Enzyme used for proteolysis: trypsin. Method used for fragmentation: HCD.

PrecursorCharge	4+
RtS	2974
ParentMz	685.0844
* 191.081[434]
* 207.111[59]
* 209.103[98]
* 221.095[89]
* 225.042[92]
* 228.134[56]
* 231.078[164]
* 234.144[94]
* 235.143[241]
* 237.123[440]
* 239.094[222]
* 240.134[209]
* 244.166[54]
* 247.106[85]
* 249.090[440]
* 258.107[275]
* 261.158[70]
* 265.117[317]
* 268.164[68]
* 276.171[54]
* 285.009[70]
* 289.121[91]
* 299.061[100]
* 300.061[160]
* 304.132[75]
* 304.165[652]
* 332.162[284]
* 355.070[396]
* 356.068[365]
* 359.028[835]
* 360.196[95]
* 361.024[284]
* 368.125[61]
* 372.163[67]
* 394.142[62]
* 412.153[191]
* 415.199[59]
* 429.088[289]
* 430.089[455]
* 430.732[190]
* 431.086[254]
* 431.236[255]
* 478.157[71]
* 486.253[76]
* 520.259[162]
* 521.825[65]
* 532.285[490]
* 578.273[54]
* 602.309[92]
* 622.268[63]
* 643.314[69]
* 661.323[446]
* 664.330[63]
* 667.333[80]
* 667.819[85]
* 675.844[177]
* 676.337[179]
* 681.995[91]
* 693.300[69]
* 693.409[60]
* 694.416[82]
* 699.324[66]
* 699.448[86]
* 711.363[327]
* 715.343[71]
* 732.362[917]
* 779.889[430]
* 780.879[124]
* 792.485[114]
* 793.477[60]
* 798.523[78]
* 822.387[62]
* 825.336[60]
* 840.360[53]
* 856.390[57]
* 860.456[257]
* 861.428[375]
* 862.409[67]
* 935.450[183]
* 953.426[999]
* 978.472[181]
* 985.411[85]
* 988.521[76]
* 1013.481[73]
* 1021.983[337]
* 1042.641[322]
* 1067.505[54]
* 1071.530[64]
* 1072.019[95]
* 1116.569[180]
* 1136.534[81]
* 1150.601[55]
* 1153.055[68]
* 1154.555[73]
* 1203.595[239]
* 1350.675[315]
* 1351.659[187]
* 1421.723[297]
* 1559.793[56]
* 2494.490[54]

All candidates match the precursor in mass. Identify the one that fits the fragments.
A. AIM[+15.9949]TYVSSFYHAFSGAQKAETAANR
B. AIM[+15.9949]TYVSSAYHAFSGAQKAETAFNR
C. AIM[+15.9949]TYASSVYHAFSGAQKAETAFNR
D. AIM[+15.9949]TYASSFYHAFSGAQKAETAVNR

(A)
The matched b and y ions number 23 for A, 6 for B, 4 for C and 4 for D.

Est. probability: 0.99
Assigned peaks: y7 at 732.362, a3 at 304.165, y5 at 532.285, y6 at 661.323, y15^2+ at 779.889, y16^2+ at 861.428, y19^2+ at 1021.983, y14^2+ at 711.363, y13 at 1350.675, y14 at 1421.723, b3 at 332.162, y8 at 860.456, y4 at 431.236, y12 at 1203.595, M[+15.9949]TY internal at 412.153, y8^2+ at 430.732, y18^2+ at 978.472, y11 at 1116.569, y13^2+ at 675.844, y15^3+ at 520.259, y3 at 360.196, y12^2+ at 602.309, y13-NH3^2+ at 667.333, y9-NH3^2+ at 486.253, y9 at 988.521, y19-NH3^2+ at 1013.481, y7-NH3 at 715.343, y6-H2O at 643.314, b3-CH4SO at 268.164, y21^2+ at 1153.055, y20^2+ at 1071.530, M[+15.9949]TY-H2O internal at 394.142, b4-H2O at 415.199, b5-H2O at 578.273